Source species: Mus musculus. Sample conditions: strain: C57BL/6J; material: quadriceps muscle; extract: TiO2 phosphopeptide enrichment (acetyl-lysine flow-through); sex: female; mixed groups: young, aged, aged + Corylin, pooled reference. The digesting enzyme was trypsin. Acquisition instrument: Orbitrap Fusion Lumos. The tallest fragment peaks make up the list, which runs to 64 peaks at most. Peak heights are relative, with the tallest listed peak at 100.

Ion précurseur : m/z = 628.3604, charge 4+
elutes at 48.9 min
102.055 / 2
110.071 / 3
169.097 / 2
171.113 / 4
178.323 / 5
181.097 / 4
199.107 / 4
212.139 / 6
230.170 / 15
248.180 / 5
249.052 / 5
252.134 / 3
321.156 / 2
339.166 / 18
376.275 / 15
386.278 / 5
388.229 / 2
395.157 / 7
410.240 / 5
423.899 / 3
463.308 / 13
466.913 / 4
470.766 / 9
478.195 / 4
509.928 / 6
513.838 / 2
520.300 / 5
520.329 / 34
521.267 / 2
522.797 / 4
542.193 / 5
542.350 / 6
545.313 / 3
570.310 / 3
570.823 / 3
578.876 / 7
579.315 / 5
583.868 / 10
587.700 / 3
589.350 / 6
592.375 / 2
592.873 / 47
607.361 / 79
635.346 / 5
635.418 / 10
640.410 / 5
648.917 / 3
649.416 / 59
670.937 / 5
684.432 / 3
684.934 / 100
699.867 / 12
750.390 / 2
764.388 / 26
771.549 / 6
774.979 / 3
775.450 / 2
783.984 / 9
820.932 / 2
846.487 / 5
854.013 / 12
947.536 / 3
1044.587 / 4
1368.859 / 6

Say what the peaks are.
376.275 is y1 +K(tmt) | 463.308 is y2 +S | 520.329 is y3 +G | 607.361 is y4 +S | 771.549 is b3 +(tmt)-AK(tmt)I | 386.278 is b3^2 | 513.838 is b6^2 +PGT | 542.350 is b7^2 +G | 592.873 is b8^2 +T | 649.416 is b9^2 +L | 1368.859 is b10 +A | 684.934 is b10^2 | 783.984 is b12^2 +PT | 589.350 is y4-H2O | 775.450 is y6-H3PO4 | 388.229 is y6-H3PO4^2 | 846.487 is y7-H3PO4 | 947.536 is y8-H3PO4 | 1044.587 is y9-H3PO4 | 522.797 is y9-H3PO4^2 | 583.868 is b8-H2O^2 | 640.410 is b9-H2O^2 | 774.979 is b12-H2O^2 | 854.013 is b14-H3PO4^2 | 169.097 is internal AP | 171.113 is internal PT-CO | 181.097 is internal PT-H2O | 199.107 is internal PT | 230.170 is whole tag

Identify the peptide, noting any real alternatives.
1) (tmt)-AK(tmt)IPGTGTLAPTAS(ph)VSGSK(tmt) (95%)

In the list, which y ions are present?
y1, y2, y3 and y4.

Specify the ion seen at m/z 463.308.
The ion at m/z 463.308 is y2, corresponding to the last 2 residues (SK), charge 1+.

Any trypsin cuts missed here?
Yes: after K2 (1 in all).